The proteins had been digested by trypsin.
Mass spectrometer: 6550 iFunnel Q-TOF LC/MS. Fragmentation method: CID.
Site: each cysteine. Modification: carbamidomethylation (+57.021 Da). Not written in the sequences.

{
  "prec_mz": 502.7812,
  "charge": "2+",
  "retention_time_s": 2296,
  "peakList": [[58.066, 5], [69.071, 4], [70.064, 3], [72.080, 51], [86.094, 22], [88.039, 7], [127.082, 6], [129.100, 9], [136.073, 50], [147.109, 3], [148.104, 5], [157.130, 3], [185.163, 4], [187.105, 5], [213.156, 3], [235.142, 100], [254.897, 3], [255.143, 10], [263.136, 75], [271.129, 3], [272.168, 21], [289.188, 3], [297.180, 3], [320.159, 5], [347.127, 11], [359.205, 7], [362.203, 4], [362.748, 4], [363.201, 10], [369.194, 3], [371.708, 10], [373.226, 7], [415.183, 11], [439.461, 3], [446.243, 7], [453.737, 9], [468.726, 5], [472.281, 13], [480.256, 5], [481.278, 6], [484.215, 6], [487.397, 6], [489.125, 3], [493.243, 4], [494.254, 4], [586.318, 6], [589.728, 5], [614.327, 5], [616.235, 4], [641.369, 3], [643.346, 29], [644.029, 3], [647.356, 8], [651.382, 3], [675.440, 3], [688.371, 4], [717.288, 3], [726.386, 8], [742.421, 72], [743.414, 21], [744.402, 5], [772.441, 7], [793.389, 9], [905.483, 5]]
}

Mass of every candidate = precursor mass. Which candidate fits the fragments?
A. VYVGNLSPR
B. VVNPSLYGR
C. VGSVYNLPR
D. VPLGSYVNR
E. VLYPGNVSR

A fits best.

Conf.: 0.99
Annotated peaks:
272.168: y2
359.205: y3
472.281: y4
586.318: y5
643.346: y6
742.421: y7
371.708: y7^2
905.483: y8
263.136: b2
362.203: b3
255.143: y2-NH3
363.201: y7-NH3^2
235.142: a2
494.254: prec-NH3^2
320.159: YVG internal
70.064: imm(P)
72.080: imm(V)
86.094: imm(L/I)
136.073: imm(Y)